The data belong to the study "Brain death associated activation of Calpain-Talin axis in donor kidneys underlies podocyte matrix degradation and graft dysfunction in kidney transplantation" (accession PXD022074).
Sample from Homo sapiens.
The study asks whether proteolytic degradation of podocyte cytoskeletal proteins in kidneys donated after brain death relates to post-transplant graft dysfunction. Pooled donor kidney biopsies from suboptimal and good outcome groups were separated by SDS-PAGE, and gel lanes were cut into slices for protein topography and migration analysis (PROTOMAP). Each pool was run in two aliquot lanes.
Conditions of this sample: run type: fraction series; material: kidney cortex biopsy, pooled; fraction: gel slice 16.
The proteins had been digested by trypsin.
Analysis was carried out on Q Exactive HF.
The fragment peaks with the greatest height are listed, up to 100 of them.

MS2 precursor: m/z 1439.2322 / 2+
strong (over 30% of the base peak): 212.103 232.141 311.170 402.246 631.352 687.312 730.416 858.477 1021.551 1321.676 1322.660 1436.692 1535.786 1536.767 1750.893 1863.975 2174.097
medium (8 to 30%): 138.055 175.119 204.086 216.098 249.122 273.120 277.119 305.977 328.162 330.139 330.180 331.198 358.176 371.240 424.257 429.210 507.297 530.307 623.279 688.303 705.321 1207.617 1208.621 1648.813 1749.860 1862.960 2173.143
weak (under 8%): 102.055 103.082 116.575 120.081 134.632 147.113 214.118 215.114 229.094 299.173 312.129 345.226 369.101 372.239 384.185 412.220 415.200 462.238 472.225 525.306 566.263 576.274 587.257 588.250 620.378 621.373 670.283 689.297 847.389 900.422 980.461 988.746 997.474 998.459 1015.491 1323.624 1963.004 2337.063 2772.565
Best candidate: EFVGGNTPNVLTLVDNWYQVTQGIGR, confident, 99%
Modifications: none | Share of listed intensity explained: 68% | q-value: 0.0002 | Protein match: Apolipoprotein L2 (APOL2, Q9BQE5) | Position in protein: 197-222 | Taxon: Homo sapiens | Observed mass: 2876.450 Da | Residues whose order the peaks leave open: E1-F2, V3-T7, P8-V10
Ion assignments:
m/z 102.06: a1
m/z 120.08: Imm-F
m/z 175.12: y1
m/z 212.10: internal PN
m/z 214.12: internal NV
m/z 215.11: y2-NH3
m/z 216.10: internal NT
m/z 229.09: internal GGN
m/z 232.14: y2
m/z 249.12: a2
m/z 273.12: internal GNT
m/z 277.12: b2
m/z 299.17: internal QGI
m/z 311.17: internal PNV
m/z 328.16: internal VGGN
m/z 330.14: internal GGNT
m/z 345.23: y3
m/z 358.18: b3-H2O
m/z 402.25: y4
m/z 412.22: internal TPNV
m/z 415.20: b4-H2O
m/z 424.26: internal PNVL
m/z 472.23: b5-H2O
m/z 525.31: internal PNVLT
m/z 530.31: y5
m/z 587.26: b6-NH3
m/z 631.35: y6
m/z 687.31: b7-H2O
m/z 688.30: b7-NH3
m/z 705.32: b7
m/z 730.42: y7
m/z 858.48: y8
m/z 997.47: b10-H2O
m/z 998.46: b10-NH3
m/z 1015.49: b10
m/z 1021.55: y9
m/z 1207.62: y10
m/z 1321.68: y11
m/z 1436.69: y12
m/z 1535.79: y13
m/z 1648.81: y14
m/z 1749.86: y15
m/z 1862.96: y16
m/z 2173.14: y19